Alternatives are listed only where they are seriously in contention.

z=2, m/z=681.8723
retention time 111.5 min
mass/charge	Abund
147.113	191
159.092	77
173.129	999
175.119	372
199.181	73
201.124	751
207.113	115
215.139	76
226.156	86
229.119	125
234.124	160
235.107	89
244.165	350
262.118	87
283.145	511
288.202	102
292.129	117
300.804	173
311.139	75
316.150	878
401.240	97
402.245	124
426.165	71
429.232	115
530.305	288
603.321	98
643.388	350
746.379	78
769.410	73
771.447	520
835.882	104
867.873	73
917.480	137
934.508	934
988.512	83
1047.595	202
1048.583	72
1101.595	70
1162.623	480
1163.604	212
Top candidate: SLDIYQLQNLR, 99%
Elemental formula: C60H99N17O19 | Mass error: -0.2 ppm | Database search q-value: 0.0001 | Neutral mass: 1361.730 Da | Stretches of unproven order: S1-L2
Ions assigned:
175.119 → y1
288.202 → y2
402.245 → y3
530.305 → y4
643.388 → y5
771.447 → y6
934.508 → y7
1047.595 → y8
1162.623 → y9
201.124 → b2
316.150 → b3
429.232 → b4
917.480 → y7-NH3
173.129 → a2
401.240 → a4
229.119 → int(LD)
292.129 → int(YQ)

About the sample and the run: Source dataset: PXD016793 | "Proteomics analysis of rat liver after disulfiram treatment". Source species: Rattus norvegicus. Recorded for this sample: strain: Sprague-Dawley; material: liver; treatment: none (standard diet alone); dose: 0 mg/kg body weight; medium: standard diet; time: 12 weeks. Cleavage enzyme: trypsin. Instrument: Q Exactive (fragmentation by HCD).